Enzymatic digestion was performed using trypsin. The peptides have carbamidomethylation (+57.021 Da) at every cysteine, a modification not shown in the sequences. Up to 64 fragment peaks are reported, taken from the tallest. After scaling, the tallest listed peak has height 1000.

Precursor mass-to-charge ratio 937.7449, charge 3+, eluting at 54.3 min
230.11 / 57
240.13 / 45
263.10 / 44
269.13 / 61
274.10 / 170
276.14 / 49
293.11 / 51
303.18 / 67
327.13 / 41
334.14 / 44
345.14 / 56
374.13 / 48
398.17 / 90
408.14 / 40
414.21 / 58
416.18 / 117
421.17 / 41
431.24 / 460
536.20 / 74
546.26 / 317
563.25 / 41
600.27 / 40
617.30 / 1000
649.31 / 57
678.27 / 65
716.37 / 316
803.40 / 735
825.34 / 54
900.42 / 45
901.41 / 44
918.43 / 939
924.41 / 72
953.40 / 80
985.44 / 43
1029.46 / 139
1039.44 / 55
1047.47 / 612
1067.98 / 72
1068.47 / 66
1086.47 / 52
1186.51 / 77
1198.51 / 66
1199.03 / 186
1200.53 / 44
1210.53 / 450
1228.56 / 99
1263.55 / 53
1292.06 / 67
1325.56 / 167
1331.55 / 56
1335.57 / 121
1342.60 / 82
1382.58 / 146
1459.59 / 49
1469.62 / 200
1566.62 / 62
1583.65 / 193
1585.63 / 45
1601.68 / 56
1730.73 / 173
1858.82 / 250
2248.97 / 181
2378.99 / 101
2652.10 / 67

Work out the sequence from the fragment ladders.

A neutral mass of 2810.213 Da follows from the precursor at m/z 937.7449 with charge 3+.

From the C-terminus, the y series, with water plus one proton (19.018) as its origin:
y2 303.18: +284.16 = maybe Q + R; order not shown
y3 431.24: +128.06 = Q
y4 546.26: +115.02 = D
y5 617.30: +71.04 = A
y6 716.37: +99.07 = V
y7 803.40: +87.03 = S
y8 918.43: +115.03 = a mass that would fit D
y9 1047.47: +129.04 = E
y10 1210.53: +163.06 = Y
y11 1325.56: +115.03 = D
y12 1382.58: +57.02 = G
y13 1469.62: +87.04 = S
y14 1583.65: +114.03 = N
y15 1730.73: +147.08 = F
y16 1858.82: +128.09 = K
y? 2248.97: +390.15 = residues not identified by this step
How far from the last y ion to MH+? 562.25 = residues not identified by this step

b-ion series, N-terminus onward, starting at 1.007 (a proton):
b? 230.11: +229.10 = maybe Q + T; order not shown
b? 416.18: +186.07 = maybe W, or A + D, or E + G; order not shown
b? 563.25: +147.07 = F
b? 678.27: +115.02 = D
b? 825.34: +147.07 = F
b? 953.40: +128.06 = Q
b? 1228.56: +275.16 = maybe F + K; order not shown
b? 1342.60: +114.04 = N
b? 1601.68: +259.08 = maybe C(+57.02) + V, or M + Q; order not shown

Together the steps give [229.10 Da][186.07 Da]FDFQKFNSGDYE[115.03 Da]SVADQ[284.16 Da], with each open stretch written as its mass.

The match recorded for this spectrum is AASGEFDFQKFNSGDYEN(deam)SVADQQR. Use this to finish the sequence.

229.10: AAS, 229.106 by calculation
186.07: GE, 186.064 by calculation
115.03: N(deam), 115.027 by calculation
284.16: QR, 284.160 by calculation
Total: 2810.206 Da calculated, 2810.213 Da from the precursor.

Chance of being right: 99%
Fragment matches: b3 at 230.11 | int. FD at 263.10 | b4-H2O at 269.13 | int. SGE at 274.10 | int. FQ at 276.14 | int. YE at 293.11 | y2 at 303.18 | int. GEF at 334.14 | int. ASGE at 345.14 | int. NSGD at 374.13 | b5-H2O at 398.17 | int. DYE at 408.14 | y3-NH3 at 414.21 | b5 at 416.18 | int. SGEF at 421.17 | y3 at 431.24 | y4 at 546.26 | b6 at 563.25 | y5-NH3 at 600.27 | y5 at 617.30 | b7 at 678.27 | y6 at 716.37 | y7 at 803.40 | b8 at 825.34 | y8-H2O at 900.42 | y8-NH3 at 901.41 | y8 at 918.43 | b9 at 953.40 | y17-NH3++ at 985.44 | y9-H2O at 1029.46 | y9 at 1047.47 | y20++ at 1198.51 | y10 at 1210.53 | b11 at 1228.56 | y11 at 1325.56 | b12 at 1342.60 | y12 at 1382.58 | y13 at 1469.62 | y14-NH3 at 1566.62 | y14 at 1583.65 | b15 at 1601.68 | y15 at 1730.73 | y16 at 1858.82 | y19 at 2248.97 | y20-NH3 at 2378.99 | y23-NH3 at 2652.10